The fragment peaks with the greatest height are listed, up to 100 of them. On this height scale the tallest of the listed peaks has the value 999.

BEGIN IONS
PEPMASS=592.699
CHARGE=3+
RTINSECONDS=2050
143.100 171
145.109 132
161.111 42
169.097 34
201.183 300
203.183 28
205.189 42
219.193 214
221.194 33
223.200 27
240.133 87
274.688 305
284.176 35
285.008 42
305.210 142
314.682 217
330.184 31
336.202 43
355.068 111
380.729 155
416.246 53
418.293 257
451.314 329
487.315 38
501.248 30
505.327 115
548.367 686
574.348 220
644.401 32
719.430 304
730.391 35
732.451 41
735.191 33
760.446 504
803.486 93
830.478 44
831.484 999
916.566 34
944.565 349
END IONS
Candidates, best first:
  [+304.2054]-LSSPAAIIGNPK[+304.2054] 0.99
Molecular formula: C66[13C]14H138N20[15N]2O22
Theoretical neutral mass: 1775.0766 Da
Bonds covered: 8 of 11
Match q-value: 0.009
Observed mass: 1775.075 Da
Residues whose order the peaks leave open: S3-A5, G9-N10
Peak annotations: 169.097 is internal PA | 240.133 is internal PAA | 274.688 is y2++ | 305.210 is cleaved tag | 418.293 is b1 | 451.314 is y1 | 487.315 is b2-H2O | 505.327 is b2 | 548.367 is y2 | 574.348 is b3-H2O | 644.401 is y3-H2O | 719.430 is y4 | 732.451 is a5 | 760.446 is b5 | 803.486 is a6 | 831.484 is b6 | 916.566 is a7 | 944.565 is b7

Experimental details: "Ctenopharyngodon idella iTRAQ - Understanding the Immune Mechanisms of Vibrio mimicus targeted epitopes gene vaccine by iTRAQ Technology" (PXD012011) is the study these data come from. The sample is from Ctenopharyngodon idella. enzyme=trypsin. The instrument used was Q Exactive.